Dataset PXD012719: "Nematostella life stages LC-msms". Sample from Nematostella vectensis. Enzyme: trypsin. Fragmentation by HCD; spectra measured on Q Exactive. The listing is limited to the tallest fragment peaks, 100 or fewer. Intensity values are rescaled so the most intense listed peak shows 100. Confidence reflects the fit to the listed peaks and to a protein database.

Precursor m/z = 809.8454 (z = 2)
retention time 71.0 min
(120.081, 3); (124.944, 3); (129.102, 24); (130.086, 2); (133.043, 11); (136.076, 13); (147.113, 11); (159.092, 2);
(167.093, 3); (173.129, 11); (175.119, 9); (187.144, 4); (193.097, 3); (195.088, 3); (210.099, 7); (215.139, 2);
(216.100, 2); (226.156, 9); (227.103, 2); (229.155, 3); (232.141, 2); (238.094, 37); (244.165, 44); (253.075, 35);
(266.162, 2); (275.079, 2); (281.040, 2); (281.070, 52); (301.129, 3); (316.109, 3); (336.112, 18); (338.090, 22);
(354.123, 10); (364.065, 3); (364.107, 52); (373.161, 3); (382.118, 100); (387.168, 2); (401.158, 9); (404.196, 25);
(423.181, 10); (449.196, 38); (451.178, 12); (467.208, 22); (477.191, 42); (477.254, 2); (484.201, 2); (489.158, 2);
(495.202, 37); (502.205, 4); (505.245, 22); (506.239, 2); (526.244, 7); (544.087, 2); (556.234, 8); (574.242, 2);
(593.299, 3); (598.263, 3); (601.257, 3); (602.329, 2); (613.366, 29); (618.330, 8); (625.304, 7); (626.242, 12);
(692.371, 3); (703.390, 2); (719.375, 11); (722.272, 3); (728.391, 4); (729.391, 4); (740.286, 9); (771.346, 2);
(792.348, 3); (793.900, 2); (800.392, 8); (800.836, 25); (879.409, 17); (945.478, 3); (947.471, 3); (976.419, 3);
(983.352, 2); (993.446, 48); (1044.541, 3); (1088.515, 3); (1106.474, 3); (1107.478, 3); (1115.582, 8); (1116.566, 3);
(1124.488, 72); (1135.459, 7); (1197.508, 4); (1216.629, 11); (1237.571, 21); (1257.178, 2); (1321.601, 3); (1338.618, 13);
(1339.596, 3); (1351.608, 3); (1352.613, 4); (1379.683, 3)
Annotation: 147.113: y1 +K | 244.165: y2 +P | 404.196: y3 +C(cam) | 505.245: y4 +T | 618.330: y5 +L | 719.375: y6 +T | 879.409: y7 +C(cam) | 993.446: y8 +N | 1124.488: y9 +M | 1237.571: y10 +I | 1338.618: y11 +T | 281.070: b2 +C(pyrocam)H | 382.118: b3 +T | 495.202: b4 +I | 626.242: b5 +M | 740.286: b6 +N | 129.102: y1-H2O | 130.086: y1-NH3 | 226.156: y2-H2O | 387.168: y3-NH3 | 976.419: y8-NH3 | 1106.474: y9-H2O | 1321.601: y11-NH3 | 364.107: b3-H2O | 477.191: b4-H2O | 722.272: b6-H2O | 983.352: b8-H2O | 253.075: a2 | 354.123: a3 | 467.208: a4 | 800.836: precursor-H2O++ | 187.144: internal TI-CO | 215.139: internal TI | 275.079: internal NC(cam) | 133.043: immonium C(cam) | 1107.478: y9-H2O M+1
Assignment: C(pyrocam)HTIMNC(cam)TLTC(cam)PK (prob. 75%)